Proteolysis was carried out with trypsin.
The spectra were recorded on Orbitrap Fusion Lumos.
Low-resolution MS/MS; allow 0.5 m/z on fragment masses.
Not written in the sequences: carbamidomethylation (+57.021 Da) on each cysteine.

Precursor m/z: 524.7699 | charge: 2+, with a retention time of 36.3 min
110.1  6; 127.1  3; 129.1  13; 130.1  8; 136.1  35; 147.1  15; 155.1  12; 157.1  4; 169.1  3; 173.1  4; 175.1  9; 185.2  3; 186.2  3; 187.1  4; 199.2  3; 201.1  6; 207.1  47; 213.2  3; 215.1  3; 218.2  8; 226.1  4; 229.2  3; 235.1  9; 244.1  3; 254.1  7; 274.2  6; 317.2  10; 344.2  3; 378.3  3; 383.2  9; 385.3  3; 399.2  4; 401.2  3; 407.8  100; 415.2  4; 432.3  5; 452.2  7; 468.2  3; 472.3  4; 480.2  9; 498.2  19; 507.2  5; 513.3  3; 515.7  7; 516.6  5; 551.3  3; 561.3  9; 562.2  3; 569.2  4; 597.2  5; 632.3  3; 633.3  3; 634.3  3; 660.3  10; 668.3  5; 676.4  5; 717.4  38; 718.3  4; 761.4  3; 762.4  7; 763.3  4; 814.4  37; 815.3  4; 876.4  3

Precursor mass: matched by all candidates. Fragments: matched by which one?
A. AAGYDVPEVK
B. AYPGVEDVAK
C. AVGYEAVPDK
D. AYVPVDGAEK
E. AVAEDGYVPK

The answer is B, AYPGVEDVAK. Matches (b and y ions) = 2 for A, 10 for B, 1 for C, 4 for D and 2 for E.

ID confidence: 99%
Annotated peaks: 407.8 y8++ | 207.1 a2+ | 717.4 y7+ | 814.4 y8+ | 136.1 immonium Y | 147.1 y1+ | 129.1 y1-H2O+ | 317.2 y3+ | 660.3 y6+ | 561.3 y5+ | 235.1 b2+ | 480.2 y9-H2O++ | 218.2 y2+ | 201.1 y2-NH3+ | 432.3 y4+ | 815.3 y8+ M+1 | 415.2 y4-NH3+ | 718.3 y7+ M+1 | 562.2 y5+ M+1